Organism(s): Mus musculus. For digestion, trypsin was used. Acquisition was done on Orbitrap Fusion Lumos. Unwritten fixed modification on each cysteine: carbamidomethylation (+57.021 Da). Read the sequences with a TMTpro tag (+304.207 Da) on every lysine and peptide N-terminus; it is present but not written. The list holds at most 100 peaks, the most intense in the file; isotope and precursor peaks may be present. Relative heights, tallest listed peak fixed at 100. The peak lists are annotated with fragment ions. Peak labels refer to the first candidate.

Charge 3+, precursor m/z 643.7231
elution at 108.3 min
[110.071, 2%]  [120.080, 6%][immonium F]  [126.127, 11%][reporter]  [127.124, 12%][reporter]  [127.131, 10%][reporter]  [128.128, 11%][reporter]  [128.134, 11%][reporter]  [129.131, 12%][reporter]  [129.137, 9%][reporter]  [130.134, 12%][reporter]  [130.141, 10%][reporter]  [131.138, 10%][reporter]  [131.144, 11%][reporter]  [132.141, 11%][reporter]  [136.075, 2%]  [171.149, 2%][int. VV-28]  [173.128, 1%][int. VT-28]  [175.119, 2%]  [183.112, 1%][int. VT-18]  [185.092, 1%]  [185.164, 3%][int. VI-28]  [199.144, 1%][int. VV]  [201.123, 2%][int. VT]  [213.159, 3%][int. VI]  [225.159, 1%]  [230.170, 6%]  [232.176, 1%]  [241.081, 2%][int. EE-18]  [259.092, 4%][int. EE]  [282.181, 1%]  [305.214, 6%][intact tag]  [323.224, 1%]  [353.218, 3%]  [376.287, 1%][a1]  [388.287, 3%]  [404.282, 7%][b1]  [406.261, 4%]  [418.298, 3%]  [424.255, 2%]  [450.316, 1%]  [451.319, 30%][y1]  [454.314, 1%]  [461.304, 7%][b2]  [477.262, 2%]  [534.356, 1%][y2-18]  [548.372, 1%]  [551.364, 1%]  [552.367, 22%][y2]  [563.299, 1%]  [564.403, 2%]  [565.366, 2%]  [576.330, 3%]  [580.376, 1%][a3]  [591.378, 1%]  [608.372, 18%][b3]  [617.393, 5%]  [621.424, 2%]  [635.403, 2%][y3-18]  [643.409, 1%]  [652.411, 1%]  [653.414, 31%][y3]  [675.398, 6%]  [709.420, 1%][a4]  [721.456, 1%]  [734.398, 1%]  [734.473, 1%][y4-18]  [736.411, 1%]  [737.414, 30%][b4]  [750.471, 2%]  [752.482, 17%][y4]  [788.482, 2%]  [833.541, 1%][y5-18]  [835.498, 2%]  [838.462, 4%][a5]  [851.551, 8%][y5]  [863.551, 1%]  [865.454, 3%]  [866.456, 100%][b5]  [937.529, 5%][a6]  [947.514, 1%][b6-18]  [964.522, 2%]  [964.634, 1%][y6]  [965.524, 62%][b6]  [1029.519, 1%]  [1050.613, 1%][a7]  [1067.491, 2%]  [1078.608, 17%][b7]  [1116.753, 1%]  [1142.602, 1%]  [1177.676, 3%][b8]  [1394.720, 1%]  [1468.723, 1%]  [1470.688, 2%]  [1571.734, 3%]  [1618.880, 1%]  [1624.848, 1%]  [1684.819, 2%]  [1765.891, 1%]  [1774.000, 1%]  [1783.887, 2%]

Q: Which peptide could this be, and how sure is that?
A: VGFEEVIVVTTK
ID confidence: secure
Other candidates: none close

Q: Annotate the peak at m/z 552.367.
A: The peak at m/z 552.367 belongs to y2, i.e. the last 2 residues (TK), charge 1+.